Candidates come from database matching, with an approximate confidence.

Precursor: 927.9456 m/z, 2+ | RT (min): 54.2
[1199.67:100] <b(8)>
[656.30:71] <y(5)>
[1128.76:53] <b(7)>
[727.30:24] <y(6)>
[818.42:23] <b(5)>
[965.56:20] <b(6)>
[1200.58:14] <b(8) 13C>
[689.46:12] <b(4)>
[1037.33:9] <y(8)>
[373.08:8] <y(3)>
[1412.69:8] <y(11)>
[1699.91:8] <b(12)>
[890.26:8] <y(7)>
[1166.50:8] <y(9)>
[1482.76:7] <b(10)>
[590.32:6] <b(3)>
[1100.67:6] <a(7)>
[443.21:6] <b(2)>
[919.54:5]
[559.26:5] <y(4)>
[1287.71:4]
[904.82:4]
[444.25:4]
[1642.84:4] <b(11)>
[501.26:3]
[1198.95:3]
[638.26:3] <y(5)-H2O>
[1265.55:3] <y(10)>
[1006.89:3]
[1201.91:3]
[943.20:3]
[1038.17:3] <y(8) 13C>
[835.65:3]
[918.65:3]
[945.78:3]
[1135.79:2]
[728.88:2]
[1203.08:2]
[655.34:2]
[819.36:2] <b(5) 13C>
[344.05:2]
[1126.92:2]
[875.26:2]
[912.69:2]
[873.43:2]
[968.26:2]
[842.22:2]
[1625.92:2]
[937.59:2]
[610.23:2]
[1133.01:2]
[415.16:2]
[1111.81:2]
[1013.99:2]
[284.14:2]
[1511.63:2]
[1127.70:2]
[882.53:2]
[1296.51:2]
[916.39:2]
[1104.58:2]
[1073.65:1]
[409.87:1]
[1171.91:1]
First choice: [TMT6plex]-NVFVEFYAPWC[Carbamidomethyl]GH, probability 0.99
Modifications: a TMT 6/10/11-plex tag on the N-terminus and carbamidomethylation on C11 | Monoisotopic mass: 1853.8762 Da | Mass error: +0.2 ppm | Share of listed intensity explained: 82% | Backbone bonds with an ion: 11 of 12 | From protein: Protein disulfide-isomerase (P4HB, P07237) | Observed mass: 1853.877 Da | Specificity: one end was not made by the enzyme | Order not fixed by the main ion series: N1-V2

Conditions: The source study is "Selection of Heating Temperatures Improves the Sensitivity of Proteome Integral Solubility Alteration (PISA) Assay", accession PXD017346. Origin (species): Homo sapiens. Conditions of this sample: material: cell line lysate. The peptides result from digestion with trypsin. Recorded with CID fragmentation (instrument: Orbitrap Fusion). Fragment tolerance: 0.5 m/z.